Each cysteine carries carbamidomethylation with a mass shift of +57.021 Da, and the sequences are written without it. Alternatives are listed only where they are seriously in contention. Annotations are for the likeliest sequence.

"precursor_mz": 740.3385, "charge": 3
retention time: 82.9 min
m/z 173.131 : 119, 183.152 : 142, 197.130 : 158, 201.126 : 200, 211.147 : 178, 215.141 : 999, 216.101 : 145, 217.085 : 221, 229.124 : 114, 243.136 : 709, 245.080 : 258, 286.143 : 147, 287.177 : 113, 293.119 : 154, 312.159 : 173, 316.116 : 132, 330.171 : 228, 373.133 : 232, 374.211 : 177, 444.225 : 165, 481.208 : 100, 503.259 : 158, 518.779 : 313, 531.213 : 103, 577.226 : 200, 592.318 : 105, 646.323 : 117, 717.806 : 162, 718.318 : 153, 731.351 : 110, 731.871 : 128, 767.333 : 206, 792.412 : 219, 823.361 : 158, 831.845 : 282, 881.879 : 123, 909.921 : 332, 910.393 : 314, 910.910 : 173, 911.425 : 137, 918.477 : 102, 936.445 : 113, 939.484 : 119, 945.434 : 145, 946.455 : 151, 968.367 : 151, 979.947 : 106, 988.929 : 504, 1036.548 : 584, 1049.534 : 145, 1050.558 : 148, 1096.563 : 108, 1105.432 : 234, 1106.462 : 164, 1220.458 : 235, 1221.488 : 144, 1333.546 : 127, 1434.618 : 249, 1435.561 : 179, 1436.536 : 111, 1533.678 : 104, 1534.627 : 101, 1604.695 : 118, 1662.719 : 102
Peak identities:
215.141  a2
216.101  int SAG
243.136  b2
286.143  int GVE
312.159  b3-H2O
330.171  b3
373.133  y3
577.226  y5
717.806  y12²⁺
767.333  y13²⁺
831.845  y14²⁺
968.367  y8
988.929  y18²⁺
1096.563  b11-H2O
1105.432  y9
1220.458  y10
1333.546  y11
1533.678  y13
1662.719  y14
Best candidate: LESAGVEVTLDHFEDGFHGC
Match probability: 0.99
Molecular formula: C96H139N25O34S; Explained intensity: 40%; Bond coverage: 11 of 19; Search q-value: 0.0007; Organism: Homo sapiens; Neutral mass: 2217.994 Da; Termini: one end was not made by the enzyme; Order not fixed by the main ion series: L1-E2, A4-V6, F13-D15, G16-F17, H18-C20

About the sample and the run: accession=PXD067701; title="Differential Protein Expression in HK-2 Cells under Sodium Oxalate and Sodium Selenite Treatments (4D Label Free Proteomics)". Derived from Homo sapiens. Proteolysis: trypsin. Run on Q Exactive, fragmented with HCD.